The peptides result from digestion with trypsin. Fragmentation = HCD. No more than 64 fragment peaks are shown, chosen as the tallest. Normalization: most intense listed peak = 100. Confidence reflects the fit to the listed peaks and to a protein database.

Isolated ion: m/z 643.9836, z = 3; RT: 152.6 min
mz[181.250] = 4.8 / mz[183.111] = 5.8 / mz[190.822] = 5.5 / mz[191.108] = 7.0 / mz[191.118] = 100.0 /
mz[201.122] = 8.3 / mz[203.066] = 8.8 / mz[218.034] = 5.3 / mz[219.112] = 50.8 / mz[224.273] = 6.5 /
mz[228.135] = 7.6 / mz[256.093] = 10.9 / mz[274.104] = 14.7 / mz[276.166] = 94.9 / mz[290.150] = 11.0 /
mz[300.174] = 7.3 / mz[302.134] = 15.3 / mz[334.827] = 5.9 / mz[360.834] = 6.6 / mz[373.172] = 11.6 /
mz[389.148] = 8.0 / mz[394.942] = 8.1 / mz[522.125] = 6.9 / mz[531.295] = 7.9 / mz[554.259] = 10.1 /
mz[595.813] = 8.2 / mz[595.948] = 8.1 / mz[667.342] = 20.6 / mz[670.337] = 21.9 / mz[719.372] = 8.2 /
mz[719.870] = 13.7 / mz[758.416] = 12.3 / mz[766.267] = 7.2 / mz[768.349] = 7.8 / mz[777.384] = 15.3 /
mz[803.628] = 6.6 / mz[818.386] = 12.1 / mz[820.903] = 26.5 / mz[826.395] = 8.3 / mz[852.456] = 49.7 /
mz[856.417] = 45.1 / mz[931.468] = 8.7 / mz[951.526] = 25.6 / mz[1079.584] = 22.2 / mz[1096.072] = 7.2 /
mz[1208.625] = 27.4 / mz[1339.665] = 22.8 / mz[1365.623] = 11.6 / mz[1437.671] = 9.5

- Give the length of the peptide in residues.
  17 residues in total.

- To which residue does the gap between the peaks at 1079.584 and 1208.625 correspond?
  Gap of 129.041 observed, consistent with residue mass 129.043 for glutamate (E).

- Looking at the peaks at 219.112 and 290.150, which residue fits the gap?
  Measured gap 71.038 versus residue mass 71.037: a match to alanine (A).

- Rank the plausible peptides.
    AFASDVMEQVGKLYDTR	high, 99%

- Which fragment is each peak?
  191.12 a2, 276.17 y2, 219.11 b2, 852.46 y7, 856.42 y15++, 1208.63 y10, 820.90 y14++, 951.53 y8, 1339.67 y11, 1079.58 y9, 670.34 y11++, 667.34 y5, 777.38 y13++, 302.13 internal SDV, 274.10 internal ASD, 719.87 y12++, 373.17 internal ASDV, 290.15 b3, 256.09 internal ASD-H2O, 554.26 y4, 203.07 internal SD, 595.81 y10-H2O++, 389.15 internal MEQ, 531.30 y9-H2O++, 228.14 internal QV

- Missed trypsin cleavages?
  Cleavage was missed after K12, for a total of 1.

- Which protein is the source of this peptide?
  Proton transporting ATPase, E1-E2 family (CT1683, Q8KBU9), residues 553 to 569.